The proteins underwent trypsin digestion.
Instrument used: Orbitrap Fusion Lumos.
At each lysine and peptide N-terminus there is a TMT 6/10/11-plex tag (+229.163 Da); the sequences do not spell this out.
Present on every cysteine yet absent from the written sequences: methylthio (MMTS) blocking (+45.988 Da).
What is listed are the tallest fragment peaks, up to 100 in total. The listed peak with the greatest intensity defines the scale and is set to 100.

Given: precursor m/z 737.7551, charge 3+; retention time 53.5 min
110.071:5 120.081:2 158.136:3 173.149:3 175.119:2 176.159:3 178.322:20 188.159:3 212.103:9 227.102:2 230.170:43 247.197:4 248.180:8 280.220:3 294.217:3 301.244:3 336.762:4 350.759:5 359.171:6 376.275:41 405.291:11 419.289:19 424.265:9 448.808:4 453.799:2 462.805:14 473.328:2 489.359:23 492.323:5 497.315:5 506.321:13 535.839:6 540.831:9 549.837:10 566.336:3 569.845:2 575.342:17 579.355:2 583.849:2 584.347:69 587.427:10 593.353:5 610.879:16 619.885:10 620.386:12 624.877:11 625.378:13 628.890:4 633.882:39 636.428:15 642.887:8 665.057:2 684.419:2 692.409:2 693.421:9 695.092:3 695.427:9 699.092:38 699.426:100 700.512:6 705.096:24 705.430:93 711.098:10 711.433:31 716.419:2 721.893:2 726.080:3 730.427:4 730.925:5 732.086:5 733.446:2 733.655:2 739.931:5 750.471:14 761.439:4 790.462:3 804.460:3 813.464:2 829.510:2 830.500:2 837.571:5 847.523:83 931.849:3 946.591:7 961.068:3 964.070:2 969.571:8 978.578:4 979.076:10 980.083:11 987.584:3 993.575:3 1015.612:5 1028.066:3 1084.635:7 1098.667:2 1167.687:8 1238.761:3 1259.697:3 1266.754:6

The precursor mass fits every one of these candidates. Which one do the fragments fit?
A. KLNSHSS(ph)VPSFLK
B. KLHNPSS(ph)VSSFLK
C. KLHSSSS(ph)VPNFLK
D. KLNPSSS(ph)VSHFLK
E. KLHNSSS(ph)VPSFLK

Best fit: C

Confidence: firm, 98%
Explained peaks: 847.523 y5 | 584.347 b7-H3PO4++ | 230.170 whole tag | 376.275 y1 | 633.882 b8-H3PO4++ | 705.096 p-H3PO4+++ | 489.359 y2 | 419.289 b3++ | 636.428 y3 | 462.805 b4++ | 750.471 y4 | 506.321 b5++ | 549.837 b6++ | 587.427 b1 | 540.831 b6-H2O++ | 424.265 y5++ | 212.103 internal PN | 1167.687 b7-H3PO4 | 946.591 y6 | 1266.754 b8-H3PO4 | 359.171 internal PNF | 700.512 b2 | 110.071 Imm-H | 837.571 b3 | 497.315 b5-H2O++ | 732.086 p-NH3+++ | 350.759 b2++ | 1015.612 y7-H3PO4 | 294.217 b1++ | 453.799 b4-H2O++ | 733.446 y4-NH3 | 120.081 Imm-F | 830.500 y5-NH3 | 1098.667 b6